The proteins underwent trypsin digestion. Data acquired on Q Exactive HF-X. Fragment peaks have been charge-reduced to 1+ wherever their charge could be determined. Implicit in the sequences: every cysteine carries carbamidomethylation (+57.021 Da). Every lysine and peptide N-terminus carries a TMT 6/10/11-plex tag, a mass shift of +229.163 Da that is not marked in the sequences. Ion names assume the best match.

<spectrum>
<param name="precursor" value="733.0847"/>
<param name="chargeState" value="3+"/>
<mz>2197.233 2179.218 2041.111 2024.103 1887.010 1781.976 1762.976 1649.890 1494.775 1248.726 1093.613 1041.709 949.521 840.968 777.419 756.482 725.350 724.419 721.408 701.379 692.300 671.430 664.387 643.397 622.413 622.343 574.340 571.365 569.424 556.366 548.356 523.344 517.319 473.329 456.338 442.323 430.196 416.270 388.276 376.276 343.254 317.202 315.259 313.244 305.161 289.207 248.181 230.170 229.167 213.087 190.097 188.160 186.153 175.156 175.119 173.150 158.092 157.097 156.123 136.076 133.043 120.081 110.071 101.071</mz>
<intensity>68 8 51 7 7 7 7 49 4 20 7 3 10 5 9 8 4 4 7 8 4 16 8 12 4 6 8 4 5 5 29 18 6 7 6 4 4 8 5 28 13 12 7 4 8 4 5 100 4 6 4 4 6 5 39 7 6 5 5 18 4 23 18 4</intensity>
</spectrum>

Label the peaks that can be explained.
mz,ion
120.08,F immonium
158.09,y1-NH3
175.12,y1
230.17,tag ion
289.21,a1
305.16,y2-NH3
317.20,b1
388.28,a2
416.27,b2
517.32,b3
548.36,y4
574.34,b4
701.38,internal-DKNN
721.41,b5
777.42,y6
840.97,y12^2+
949.52,b7
1248.73,y8
1649.89,b11
1762.98,b12
1781.98,y13
2197.23,prec

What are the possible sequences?
SVTGFLDKNNDLLFR (0.99)

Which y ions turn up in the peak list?
y1, y4, y6, y8, y12 and y13.

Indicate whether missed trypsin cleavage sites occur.
missed=1; after K8.